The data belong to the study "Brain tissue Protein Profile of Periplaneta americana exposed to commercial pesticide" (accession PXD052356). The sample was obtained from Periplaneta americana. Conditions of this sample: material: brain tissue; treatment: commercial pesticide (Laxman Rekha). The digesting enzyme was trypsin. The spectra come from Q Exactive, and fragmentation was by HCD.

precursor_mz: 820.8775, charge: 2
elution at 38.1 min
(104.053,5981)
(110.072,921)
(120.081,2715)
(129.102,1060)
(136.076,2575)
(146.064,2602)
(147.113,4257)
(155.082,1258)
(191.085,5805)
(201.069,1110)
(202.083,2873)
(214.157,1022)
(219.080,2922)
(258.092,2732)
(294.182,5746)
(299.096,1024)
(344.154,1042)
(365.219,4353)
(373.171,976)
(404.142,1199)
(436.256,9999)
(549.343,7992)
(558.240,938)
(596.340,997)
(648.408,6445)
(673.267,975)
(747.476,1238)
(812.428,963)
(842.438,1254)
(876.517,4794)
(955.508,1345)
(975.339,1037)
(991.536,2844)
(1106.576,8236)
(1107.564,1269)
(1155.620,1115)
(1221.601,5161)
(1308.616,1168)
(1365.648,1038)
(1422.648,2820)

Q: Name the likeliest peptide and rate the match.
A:
1. MSGGSDDDEVVIAAFK (high)

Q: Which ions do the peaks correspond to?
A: y1 +K = 147.113 | y2 +F = 294.182 | y3 +A = 365.219 | y4 +A = 436.256 | y5 +I = 549.343 | y6 +V = 648.408 | y7 +V = 747.476 | y8 +E = 876.517 | y9 +D = 991.536 | y10 +D = 1106.576 | y11 +D = 1221.601 | y13 +GS = 1365.648 | b2 +MS = 219.080 | y1-H2O = 129.102 | b2-H2O = 201.069 | b3-H2O = 258.092 | b10-H2O = 975.339 | a2 = 191.085 | internal-SGG = 202.083 | imm(M) = 104.053 | imm(F) = 120.081

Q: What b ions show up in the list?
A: b2.

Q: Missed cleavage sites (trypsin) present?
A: None were missed.

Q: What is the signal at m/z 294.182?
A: The peak at m/z 294.182 is the ion y2, which here means the last 2 residues (FK), charge 1+.